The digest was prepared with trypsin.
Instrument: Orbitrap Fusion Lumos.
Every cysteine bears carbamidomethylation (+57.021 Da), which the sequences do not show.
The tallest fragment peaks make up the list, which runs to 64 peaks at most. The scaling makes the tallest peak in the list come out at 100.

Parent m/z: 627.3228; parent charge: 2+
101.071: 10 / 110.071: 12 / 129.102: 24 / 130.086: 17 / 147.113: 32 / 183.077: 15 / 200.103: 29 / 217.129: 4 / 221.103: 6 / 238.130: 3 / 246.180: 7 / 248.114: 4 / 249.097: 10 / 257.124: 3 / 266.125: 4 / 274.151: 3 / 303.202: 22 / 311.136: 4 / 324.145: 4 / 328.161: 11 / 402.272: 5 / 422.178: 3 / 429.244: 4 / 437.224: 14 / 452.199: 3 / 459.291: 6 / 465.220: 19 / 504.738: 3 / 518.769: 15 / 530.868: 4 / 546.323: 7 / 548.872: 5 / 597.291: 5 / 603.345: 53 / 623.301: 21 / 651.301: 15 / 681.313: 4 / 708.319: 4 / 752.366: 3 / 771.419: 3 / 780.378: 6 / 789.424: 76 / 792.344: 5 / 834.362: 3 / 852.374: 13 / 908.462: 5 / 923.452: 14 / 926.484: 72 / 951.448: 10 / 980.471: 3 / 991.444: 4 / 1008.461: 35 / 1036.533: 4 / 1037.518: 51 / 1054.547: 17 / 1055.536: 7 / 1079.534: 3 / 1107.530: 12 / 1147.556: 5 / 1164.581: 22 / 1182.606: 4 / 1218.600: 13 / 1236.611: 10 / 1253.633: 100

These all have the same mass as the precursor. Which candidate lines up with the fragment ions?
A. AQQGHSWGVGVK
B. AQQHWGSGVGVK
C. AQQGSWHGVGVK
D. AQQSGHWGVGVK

B, namely AQQHWGSGVGVK. Totals of matched b and y ions: 15 for A, 21 for B, 15 for C and 15 for D.

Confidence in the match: 99%
Ion assignments: immonium Q at 101.071; immonium H at 110.071; y1-H2O+ at 129.102; y1-NH3+ at 130.086; y1+ at 147.113; b2-NH3+ at 183.077; b2+ at 200.103; int(QH-CO) at 238.130; y2+ at 246.180; int(QQ) at 257.124; int(QH) at 266.125; y3+ at 303.202; b3-NH3+ at 311.136; int(HW) at 324.145; b3+ at 328.161; y4+ at 402.272; a4+ at 437.224; y5+ at 459.291; b4+ at 465.220; b10++ at 504.738; y10-H2O++ at 518.769; y6+ at 546.323; y7+ at 603.345; a5+ at 623.301; b5+ at 651.301; b6+ at 708.319; y8-H2O+ at 771.419; y8+ at 789.424; b8-H2O+ at 834.362; b8+ at 852.374; a9+ at 923.452; y9+ at 926.484; b9+ at 951.448; a10+ at 980.471; b10-NH3+ at 991.444; b10+ at 1008.461; y10-H2O+ at 1036.533; y10-NH3+ at 1037.518; y10+ at 1054.547; a11+ at 1079.534; b11+ at 1107.530; y11-H2O+ at 1164.581; y11+ at 1182.606; precursor+ at 1253.633